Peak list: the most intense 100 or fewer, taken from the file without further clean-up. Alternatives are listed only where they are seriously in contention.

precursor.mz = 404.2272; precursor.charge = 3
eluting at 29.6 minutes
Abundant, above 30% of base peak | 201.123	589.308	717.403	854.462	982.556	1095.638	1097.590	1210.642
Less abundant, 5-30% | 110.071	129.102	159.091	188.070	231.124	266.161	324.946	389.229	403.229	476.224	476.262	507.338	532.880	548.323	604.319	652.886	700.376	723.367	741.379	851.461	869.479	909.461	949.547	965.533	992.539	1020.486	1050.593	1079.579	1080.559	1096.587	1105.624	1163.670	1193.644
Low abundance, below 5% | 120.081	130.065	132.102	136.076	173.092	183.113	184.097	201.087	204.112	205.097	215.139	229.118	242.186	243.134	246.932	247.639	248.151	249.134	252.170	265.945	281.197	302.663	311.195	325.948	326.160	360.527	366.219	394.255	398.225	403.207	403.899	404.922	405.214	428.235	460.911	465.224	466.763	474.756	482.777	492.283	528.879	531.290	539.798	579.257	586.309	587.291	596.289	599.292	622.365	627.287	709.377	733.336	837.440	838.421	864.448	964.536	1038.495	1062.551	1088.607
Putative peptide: DLKHKWRDL (high)
PTMs: none; Chemical formula: C55H87N17O14; Monoisotopic mass: 1209.6618 Da; Bonds covered: 7 of 8; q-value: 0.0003; Observed mass: 1209.660 Da
Explained peaks: 132.102 is y1 | 589.308 is y4 | 717.403 is y5 | 854.462 is y6 | 982.556 is y7 | 1095.638 is y8 | 548.323 is y8 2+ | 229.118 is b2 | 247.639 is b4 2+ | 622.365 is b5 | 964.536 is b7 | 482.777 is b7 2+ | 1079.579 is b8 | 700.376 is y5-NH3 | 837.440 is y6-NH3 | 965.533 is y7-NH3 | 476.262 is b4-H2O | 1062.551 is b8-NH3 | 531.290 is b8-H2O 2+ | 201.123 is a2 | 398.225 is parent-H2O 3+ | 242.186 is LK internal | 266.161 is KH internal | 394.255 is KHK internal | 507.338 is LKHK internal | 586.309 is KWRD internal | 110.071 is Imm-H | 159.091 is Imm-W

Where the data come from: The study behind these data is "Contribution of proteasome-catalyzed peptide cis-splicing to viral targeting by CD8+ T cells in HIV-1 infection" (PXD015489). Sample from Homo sapiens. Conditions of this sample: strain: C8166; material: T cell line cells; treatment: uninfected; extract: HLA class I-bound peptides (W6/32 immunoprecipitation). Enzyme field: none; sample not digested. Spectra were acquired on Orbitrap Fusion Lumos.